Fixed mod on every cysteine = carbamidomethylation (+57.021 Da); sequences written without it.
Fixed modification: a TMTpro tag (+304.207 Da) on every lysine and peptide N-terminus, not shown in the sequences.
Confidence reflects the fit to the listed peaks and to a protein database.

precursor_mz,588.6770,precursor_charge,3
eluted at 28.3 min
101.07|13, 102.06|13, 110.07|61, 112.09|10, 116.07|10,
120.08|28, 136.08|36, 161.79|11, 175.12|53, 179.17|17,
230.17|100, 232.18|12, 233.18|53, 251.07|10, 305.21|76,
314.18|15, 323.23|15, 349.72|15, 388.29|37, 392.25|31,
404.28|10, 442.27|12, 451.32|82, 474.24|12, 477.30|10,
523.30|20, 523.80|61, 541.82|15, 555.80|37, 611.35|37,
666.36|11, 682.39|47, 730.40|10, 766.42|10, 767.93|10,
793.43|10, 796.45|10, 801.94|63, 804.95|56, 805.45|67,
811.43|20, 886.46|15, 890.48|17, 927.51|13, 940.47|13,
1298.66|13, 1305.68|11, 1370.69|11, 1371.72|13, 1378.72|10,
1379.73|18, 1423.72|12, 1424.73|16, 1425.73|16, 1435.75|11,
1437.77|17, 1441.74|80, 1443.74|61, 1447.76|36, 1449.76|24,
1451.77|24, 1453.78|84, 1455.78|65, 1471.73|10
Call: SKEEACK - 0.90
Modifications: only the fixed ones
Monoisotopic mass: 1763.0069 Da
Precursor mass error: +1.3 ppm
Explained intensity: 19%
Bonds covered: 6 of 6
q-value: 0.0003
Organism: Homo sapiens
Precursor neutral mass: 1763.009 Da
Peak labels:
* 451.32 = y1
* 305.21 = whole tag
* 682.39 = y3
* 611.35 = y2
* 392.25 = b1
* 811.43 = y4
* 541.82 = b4++
* 940.47 = y5
* 102.06 = immonium E
* 477.30 = b3++

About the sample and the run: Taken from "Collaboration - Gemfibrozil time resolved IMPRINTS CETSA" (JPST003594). The origin of the sample is Homo sapiens. Recorded for this sample: strain: PC3; fraction: 12. The protein sample was treated with trypsin for digestion. Spectra were acquired by HCD fragmentation; the instrument was Q Exactive.